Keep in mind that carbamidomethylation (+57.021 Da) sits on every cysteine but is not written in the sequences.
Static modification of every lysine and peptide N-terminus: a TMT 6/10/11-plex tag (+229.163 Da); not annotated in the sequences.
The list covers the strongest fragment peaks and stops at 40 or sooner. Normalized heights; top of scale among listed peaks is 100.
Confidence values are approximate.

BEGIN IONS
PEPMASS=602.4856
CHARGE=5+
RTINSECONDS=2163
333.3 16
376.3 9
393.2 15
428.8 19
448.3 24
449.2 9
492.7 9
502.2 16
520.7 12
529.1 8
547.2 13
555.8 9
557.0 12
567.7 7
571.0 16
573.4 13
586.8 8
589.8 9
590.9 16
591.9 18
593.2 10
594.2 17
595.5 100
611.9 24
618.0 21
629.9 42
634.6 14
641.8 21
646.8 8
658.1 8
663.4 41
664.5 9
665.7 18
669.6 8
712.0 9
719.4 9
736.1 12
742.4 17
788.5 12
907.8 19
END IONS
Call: LTQFHFHWGNSNDHGSEHTVDGTR
Probability: 99%
Mods: only the fixed ones
Monoisotopic mass: 3007.3913 Da
Mass error: +0.1 ppm
Bonds covered: 8 of 23
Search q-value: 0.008
Precursor neutral mass: 3007.392 Da
Assignments: y3+ +GTR (333.3), y4+ +D (448.3), y5+ +V (547.2), y18+++ (669.6), b4+ (719.4), b5++ +H (428.8), b7++ +FH (571.0), b13++ (907.8), y12-H2O++ (646.8), y18-H2O+++ or b8++ (663.4), y4+ iso1 (449.2)

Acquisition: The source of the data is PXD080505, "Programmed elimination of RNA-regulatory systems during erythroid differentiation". Species listed for the study: Homo sapiens and Mus musculus. The study asks how the CTLH (GID) ubiquitin ligase complex, directed by YPEL5, eliminates RNA-regulatory proteins during late erythropoiesis. These runs are the 12 basic reversed-phase fractions of one TMT-multiplexed proteomics experiment on sorted blood reticulocytes, apparently comparing mice deficient in UBE2H or MAEA (CTLH pathway components) with controls. The enzyme used for digestion was trypsin. Fragmented using CID. Fragment tolerance: 0.5 m/z.